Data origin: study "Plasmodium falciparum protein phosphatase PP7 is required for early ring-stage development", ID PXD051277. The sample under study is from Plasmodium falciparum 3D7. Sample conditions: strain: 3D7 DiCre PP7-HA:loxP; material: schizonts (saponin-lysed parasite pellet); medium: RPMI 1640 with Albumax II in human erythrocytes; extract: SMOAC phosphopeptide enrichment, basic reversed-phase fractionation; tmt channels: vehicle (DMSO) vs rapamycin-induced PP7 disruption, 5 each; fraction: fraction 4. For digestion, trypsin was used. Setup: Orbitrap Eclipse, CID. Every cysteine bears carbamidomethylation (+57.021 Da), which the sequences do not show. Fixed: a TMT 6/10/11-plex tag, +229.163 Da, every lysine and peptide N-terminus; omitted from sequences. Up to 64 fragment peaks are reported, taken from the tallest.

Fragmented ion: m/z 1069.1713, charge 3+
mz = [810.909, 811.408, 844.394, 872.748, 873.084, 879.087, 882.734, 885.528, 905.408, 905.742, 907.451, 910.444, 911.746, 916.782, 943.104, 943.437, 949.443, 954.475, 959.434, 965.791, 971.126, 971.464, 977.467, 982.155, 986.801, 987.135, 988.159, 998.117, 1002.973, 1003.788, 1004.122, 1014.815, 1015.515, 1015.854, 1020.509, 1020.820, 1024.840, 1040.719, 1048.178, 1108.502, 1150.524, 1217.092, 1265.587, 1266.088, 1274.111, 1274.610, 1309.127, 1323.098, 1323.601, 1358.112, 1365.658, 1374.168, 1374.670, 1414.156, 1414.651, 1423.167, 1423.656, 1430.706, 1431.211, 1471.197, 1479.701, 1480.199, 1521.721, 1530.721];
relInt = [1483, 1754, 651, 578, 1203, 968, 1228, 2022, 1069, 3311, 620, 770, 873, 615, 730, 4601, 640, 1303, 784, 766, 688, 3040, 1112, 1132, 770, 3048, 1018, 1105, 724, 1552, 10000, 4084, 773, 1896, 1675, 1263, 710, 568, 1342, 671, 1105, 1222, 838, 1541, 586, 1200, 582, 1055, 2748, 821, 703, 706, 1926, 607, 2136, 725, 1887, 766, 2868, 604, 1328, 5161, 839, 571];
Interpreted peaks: 810.909 is b9(2+); 1108.502 is b14(2+); 1265.587 is b17(2+) +TNV; 1323.098 is b18(2+) +D; 1423.167 is b20(2+) +SI; 1479.701 is b21(2+) +I; 1002.973 is b13-H3PO4(2+); 1150.524 is b15-NH3(2+); 1274.111 is b18-H3PO4(2+); 1358.112 is b19-NH3(2+); 1374.168 is b20-H3PO4(2+); 1414.156 is b20-H2O(2+); 1414.651 is b20-NH3(2+); 1430.706 is b21-H3PO4(2+); 1471.197 is b21-NH3(2+); 1521.721 is b22-NH3(2+); 811.408 is b9(2+) 13C; 1266.088 is b17(2+) 13C; 1274.610 is b18-H3PO4(2+) 13C; 1323.601 is b18(2+) 13C; 1374.670 is b20-H3PO4(2+) 13C; 1423.656 is b20(2+) 13C
ID: KM[+15.9949]RNEENEDS[+79.9663]EGELTNVDSIITQ
How sure: 85%
Lower-ranked matches: -
Elemental formula: C122[13C]8H216N33[15N]2O54PS
Calculated mass: 3204.4899 Da
Bonds covered: 6 of 22
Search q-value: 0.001
Source protein: Chloroquine resistance transporter (CRT, Q8IBZ9)
Taxon: Plasmodium falciparum
Observed mass: 3204.492 Da
Stretches of unproven order: K1-D9, S10-L14, T15-V17, S19-I20, T22-Q23